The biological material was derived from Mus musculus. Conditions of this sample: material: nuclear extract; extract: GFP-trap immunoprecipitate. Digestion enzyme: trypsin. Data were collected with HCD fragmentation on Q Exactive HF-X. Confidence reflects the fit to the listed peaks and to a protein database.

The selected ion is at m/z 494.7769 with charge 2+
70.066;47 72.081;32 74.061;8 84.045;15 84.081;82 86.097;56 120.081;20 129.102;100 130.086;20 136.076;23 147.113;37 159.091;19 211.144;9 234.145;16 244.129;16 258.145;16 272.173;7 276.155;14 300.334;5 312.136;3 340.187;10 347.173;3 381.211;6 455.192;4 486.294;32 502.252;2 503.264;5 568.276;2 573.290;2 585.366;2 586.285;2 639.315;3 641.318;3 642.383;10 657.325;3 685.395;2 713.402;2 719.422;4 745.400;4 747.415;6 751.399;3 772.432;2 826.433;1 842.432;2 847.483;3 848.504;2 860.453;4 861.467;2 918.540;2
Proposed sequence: KW(+31.99)GVPIEK
How sure: high, 90%
Mods: dioxidation on W2; Elemental formula: C46H73N11O13; Precursor error: +0.3 ppm; Bond coverage: 6 of 7; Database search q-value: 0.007; Order not fixed by the main ion series: P5-I6
Ion assignments:
- y1-H2O, 129.102
- immonium K-NH3, 84.081
- immonium L/I, 86.097
- immonium P, 70.066
- y1, 147.113
- immonium V, 72.081
- y4, 486.294
- y1-NH3, 130.086
- immonium W, 159.091
- y2-H2O, 258.145
- immonium E-H2O, 84.045
- y2, 276.155
- int. PIE, 340.187
- y6, 642.383
- int. PI, 211.144
- b4, 503.264
- y7, 860.453
- b2, 347.173
- y5, 585.366
- b7, 842.432
- b6, 713.402